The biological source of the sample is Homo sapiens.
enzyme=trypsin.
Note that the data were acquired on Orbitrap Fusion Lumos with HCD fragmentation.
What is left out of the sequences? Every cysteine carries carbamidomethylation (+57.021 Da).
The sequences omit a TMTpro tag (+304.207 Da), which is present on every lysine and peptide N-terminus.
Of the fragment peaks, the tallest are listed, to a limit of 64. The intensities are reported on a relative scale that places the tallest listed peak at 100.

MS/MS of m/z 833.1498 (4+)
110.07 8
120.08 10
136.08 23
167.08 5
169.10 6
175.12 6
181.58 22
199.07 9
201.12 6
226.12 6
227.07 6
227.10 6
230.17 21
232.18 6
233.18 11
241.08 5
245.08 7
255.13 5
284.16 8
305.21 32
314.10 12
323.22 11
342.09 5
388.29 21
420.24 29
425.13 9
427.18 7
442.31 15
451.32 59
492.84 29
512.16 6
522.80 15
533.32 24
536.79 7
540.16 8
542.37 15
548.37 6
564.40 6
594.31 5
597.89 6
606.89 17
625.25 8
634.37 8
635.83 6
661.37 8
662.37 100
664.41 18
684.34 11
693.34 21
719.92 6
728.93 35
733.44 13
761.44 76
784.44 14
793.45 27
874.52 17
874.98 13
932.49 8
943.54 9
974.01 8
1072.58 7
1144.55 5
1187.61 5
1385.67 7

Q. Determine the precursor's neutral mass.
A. By the relation M = (m/z − 1.00728) × 4, M is 3328.570 Da.

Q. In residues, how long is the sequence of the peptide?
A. It has 19 residues.

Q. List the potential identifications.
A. DIEVLS(ph)EDT(ph)DYEEDEVTKK - 99%

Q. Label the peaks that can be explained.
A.
b3	662.37
b4	761.44
y1	451.32
y7 2+	728.93
tag ion	305.21
b1	420.24
y3 2+	492.84
y8 2+	793.45
b2	533.32
imm. Y	136.08
y6 2+	664.41
b5	874.52
y5 2+	606.89
y4 2+	542.37
y2 2+	442.31
y8-H2O 2+	784.44
a4	733.44
y9 2+	874.98
b6-H3PO4	943.54
a3	634.37
y10 2+	932.49
y11-H3PO4 2+	974.01
b7-H3PO4	1072.58
int. ED	245.08
y7-H2O 2+	719.92
int. ED-H2O	227.07
y5-H2O 2+	597.89
int. VT	201.12
b8-H3PO4	1187.61

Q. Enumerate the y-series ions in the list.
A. y1, y2, y3, y4, y5, y6, y7, y8, y9 and y10.